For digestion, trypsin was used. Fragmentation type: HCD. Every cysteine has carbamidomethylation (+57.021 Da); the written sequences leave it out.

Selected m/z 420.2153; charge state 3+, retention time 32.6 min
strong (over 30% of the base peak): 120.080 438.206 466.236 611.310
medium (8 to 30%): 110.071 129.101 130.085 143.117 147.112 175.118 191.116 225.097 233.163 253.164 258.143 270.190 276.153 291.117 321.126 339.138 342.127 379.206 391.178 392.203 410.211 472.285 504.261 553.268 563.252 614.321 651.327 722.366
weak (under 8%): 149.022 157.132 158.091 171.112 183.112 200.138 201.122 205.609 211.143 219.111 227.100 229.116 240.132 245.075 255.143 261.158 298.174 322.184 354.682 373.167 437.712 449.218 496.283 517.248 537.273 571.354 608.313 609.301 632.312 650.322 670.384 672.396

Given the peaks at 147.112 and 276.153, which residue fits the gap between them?
The gap amounts to 129.041; the matching residue is glutamate (E) at residue mass 129.043.

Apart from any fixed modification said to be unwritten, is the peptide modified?
Modified: yes (deamidation on N9).

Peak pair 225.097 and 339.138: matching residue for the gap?
They sit 114.041 apart, and that matches asparagine (N) (residue mass 114.043).

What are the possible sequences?
HSNVVAFIN(+0.98)EK (confident, 99%)

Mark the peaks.
H immonium = 110.071; F immonium = 120.080; y1-H2O+ = 129.101; y1-NH3+ = 130.085; internal VA-CO = 143.117; y1+ = 147.112; internal VA = 171.112; internal AF-CO = 191.116; internal IN(+0.98)-CO = 201.122; internal AF = 219.111; b2+ = 225.097; internal IN(+0.98) = 229.116; internal FI-CO = 233.163; internal N(+0.98)E = 245.075; y2-H2O+ = 258.143; internal FI = 261.158; y2+ = 276.153; b3-H2O+ = 321.126; b3+ = 339.138; y3-H2O+ = 373.167; y3+ = 391.178; a4+ = 410.211; b4+ = 438.206; y4+ = 504.261; b5+ = 537.273; b6+ = 608.313; y5+ = 651.327; y6+ = 722.366

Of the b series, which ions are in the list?
b2, b3, b4, b5 and b6.

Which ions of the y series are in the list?
y1, y2, y3, y4, y5 and y6.

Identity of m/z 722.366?
The signal at m/z 722.366 corresponds to y6+, namely the last 6 residues (AFINEK), charge 1+.